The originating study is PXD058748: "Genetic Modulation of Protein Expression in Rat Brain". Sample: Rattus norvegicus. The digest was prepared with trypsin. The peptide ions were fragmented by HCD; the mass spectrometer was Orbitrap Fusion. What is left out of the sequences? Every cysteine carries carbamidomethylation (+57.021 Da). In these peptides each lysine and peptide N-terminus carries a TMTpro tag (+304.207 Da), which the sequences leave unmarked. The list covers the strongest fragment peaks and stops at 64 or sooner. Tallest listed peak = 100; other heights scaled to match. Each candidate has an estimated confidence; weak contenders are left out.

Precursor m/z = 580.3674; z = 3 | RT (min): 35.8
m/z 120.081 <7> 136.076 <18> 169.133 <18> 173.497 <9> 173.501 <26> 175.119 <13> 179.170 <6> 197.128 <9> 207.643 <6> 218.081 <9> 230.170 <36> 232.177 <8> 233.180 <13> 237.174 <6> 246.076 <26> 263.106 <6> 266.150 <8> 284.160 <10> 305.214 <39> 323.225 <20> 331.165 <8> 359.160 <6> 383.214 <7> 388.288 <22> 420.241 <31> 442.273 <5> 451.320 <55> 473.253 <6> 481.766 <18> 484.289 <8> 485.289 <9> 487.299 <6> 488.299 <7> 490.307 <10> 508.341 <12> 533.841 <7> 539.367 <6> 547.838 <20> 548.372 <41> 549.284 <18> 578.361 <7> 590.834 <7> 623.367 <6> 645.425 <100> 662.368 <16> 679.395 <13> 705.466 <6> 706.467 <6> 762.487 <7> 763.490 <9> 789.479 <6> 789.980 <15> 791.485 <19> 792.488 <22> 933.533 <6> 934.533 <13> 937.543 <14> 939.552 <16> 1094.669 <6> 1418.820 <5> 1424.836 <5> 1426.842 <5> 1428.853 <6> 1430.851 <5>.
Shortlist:
- DELKPPK: 0.99
Modifications: only the fixed ones
Molecular formula: C61[13C]21H138N12[15N]6O21
Precursor error: -0.4 ppm
Share of listed intensity explained: 36%
Backbone bonds with an ion: 6 of 6
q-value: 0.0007
From protein: Nuclear transcription factor Y subunit gamma (Nfyc, Q62725)
Residues: 121-127
Species: Rattus norvegicus
Residues the ladder does not order: none
Fragment assignments:
305.214 → tag ion
420.241 → b1
451.320 → y1
539.367 → y4++
547.838 → b4++
548.372 → y2
549.284 → b2
645.425 → y3
662.368 → b3
1094.669 → b4